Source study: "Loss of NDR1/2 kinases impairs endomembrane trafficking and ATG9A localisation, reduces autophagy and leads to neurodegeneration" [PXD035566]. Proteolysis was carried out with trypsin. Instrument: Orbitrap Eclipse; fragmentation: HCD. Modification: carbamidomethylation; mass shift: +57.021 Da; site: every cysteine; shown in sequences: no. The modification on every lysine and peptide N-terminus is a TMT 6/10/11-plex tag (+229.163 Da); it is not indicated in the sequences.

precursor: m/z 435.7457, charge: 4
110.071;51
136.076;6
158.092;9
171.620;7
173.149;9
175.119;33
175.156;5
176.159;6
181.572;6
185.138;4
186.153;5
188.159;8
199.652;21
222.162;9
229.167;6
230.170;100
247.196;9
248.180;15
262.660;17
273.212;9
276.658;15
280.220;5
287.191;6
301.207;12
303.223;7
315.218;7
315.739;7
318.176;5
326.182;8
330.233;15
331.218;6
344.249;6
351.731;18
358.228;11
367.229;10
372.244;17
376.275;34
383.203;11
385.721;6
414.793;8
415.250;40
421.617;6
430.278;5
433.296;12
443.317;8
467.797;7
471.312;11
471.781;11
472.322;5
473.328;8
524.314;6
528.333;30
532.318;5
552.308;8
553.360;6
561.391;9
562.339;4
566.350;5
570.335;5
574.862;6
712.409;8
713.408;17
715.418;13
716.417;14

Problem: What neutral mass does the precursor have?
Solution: 1738.954 Da, which is the difference m/z − 1.00728 multiplied by 4.

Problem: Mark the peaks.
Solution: 175.119 -> y(1) +R | 315.218 -> y(3)(2+) +KP | 471.781 -> y(6)(2+) +PTD | 287.191 -> b(1) +G | 358.228 -> b(2) +A | 415.250 -> b(3) +G | 552.308 -> b(4) +H | 276.658 -> b(4)(2+) | 158.092 -> y(1)-17 | 330.233 -> a(2) | 524.314 -> a(4) | 110.071 -> imm. H | 230.170 -> whole tag

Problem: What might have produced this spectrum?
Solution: {"GAGHM(ox)VPTDKPR": "firm"}

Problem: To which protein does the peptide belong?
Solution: Lysosomal protective protein (Ctsa, P16675), residues 448 to 459.

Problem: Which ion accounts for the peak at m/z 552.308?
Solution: m/z: 552.308 | Ion: b(4) | Description: the first 4 residues (GAGH), charge 1+